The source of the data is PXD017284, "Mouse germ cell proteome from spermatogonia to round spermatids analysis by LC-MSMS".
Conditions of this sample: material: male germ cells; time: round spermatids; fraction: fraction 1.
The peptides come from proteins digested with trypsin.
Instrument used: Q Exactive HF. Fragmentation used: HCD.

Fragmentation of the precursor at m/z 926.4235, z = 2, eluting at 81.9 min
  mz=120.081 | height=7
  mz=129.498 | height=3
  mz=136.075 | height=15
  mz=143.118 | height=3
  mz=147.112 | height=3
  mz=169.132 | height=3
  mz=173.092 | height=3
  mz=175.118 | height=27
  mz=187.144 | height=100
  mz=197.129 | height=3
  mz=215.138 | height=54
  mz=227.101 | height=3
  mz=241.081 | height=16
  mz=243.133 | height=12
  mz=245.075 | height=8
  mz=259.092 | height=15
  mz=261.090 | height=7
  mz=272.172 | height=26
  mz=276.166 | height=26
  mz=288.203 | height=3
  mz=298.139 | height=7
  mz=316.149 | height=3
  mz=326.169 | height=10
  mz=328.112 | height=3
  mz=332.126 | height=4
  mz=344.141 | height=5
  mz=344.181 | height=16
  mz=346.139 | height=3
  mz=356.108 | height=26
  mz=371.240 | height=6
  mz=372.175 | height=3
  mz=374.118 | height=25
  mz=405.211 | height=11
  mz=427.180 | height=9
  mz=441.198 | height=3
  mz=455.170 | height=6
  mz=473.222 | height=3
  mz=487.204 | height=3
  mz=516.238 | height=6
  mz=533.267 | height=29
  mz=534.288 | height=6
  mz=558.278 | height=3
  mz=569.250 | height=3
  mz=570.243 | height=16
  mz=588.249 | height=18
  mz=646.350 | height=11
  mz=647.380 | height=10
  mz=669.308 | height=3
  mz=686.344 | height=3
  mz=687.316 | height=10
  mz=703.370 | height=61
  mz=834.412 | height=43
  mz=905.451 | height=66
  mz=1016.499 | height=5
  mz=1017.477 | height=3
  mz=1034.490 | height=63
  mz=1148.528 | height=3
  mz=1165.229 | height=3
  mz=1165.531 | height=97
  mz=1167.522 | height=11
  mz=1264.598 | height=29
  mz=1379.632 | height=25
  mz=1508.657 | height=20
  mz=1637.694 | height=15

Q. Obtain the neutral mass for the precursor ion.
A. Take the m/z, subtract 1.00728, multiply what remains by 2, and you get 1850.832 Da.

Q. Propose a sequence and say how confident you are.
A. TLEEDVMEAMGIQETR
Estimated confidence: 99%
Runners-up: none close

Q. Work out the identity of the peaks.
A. 187.14 [a2], 1165.53 [y10], 905.45 [y8], 1034.49 [y9], 703.37 [y6], 215.14 [b2], 834.41 [y7], 533.27 [y4], 1264.60 [y11], 175.12 [y1], 276.17 [y2], 356.11 [internal EED-H2O], 374.12 [internal EED], 1379.63 [y12], 1508.66 [y13], 588.25 [b5], 344.18 [b3], 570.24 [b5-H2O], 241.08 [internal EE-H2O], 259.09 [internal EE], 243.13 [internal LE], 405.21 [y3], 646.35 [y5], 687.32 [b6], 326.17 [b3-H2O], 245.08 [internal ED], 261.09 [internal ME], 516.24 [y4-NH3], 332.13 [internal MEA], 372.18 [internal LEE], 197.13 [b2-H2O], 669.31 [b6-H2O], 487.20 [internal LEED], 346.14 [internal DVM], 473.22 [b4], 686.34 [y6-NH3]